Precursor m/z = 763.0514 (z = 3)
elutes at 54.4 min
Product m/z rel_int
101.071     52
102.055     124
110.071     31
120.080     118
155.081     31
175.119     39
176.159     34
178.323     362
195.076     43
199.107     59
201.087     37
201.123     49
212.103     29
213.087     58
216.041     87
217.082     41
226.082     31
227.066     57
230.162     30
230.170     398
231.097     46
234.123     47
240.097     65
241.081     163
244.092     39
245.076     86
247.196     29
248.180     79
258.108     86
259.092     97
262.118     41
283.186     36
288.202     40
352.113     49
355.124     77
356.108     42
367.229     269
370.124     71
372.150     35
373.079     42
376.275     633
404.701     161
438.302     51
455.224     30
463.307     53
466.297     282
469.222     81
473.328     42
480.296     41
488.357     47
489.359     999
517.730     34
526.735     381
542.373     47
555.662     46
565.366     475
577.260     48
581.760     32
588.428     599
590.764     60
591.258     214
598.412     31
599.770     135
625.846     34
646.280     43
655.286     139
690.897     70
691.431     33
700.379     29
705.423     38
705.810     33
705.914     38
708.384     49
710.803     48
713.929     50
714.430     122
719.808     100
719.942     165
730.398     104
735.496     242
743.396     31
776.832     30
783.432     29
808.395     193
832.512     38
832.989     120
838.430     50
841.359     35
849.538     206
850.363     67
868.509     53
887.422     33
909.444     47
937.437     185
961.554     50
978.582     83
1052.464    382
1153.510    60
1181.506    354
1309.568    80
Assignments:
101.071 imm Q
102.055 imm E
110.071 imm H
120.080 imm F
216.041 imm Y(ph)
217.082 internal ED-CO
226.082 internal EN-H2O
227.066 internal ED-H2O
230.170 intact tag
234.123 internal NF-CO
240.097 internal EQ-H2O
244.092 internal EN
245.076 internal ED
258.108 internal EQ
262.118 internal NF
283.186 b3²⁺
367.229 b1
372.150 internal QEN
373.079 internal Y[Phospho]E
376.275 y1
404.701 b4²⁺
438.302 a2
466.297 b2
469.222 b5²⁺
489.359 y2
517.730 b6-H2O²⁺
526.735 b6²⁺
565.366 b3
588.428 y3
591.258 b7²⁺
646.280 b8-H2O²⁺
655.286 b8²⁺
710.803 b9-H2O²⁺
719.808 b9²⁺
730.398 p-H3PO4³⁺
735.496 y4
776.832 b10²⁺
808.395 b4
832.512 y5-NH3
841.359 b11-H2O²⁺
849.538 y5
850.363 b11²⁺
909.444 a5
937.437 b5
961.554 y6-NH3
978.582 y6
1052.464 b6
1153.510 a7
1181.506 b7
1309.568 b8
Ranking:
* [TMT6plex]-HVVY[Phospho]EDEQENFVLK[TMT6plex] (99%)
PTMs: a TMT 6/10/11-plex tag on the N-terminus, phosphorylation on Y4 and a TMT 6/10/11-plex tag on K14 | Backbone bonds with an ion: 13 of 13 | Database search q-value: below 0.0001 | Protein: Obscurin (Obscn, A2AAJ9) | Species: Mus musculus | Precursor neutral mass: 2286.132 Da

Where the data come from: organism=Mus musculus. Conditions of this sample: strain: C57BL/6J; material: quadriceps muscle; extract: TiO2 phosphopeptide enrichment (acetyl-lysine flow-through); sex: female; mixed groups: young, aged, aged + Corylin, pooled reference. Peptides were produced with trypsin as the protease. The instrument used was Orbitrap Fusion Lumos.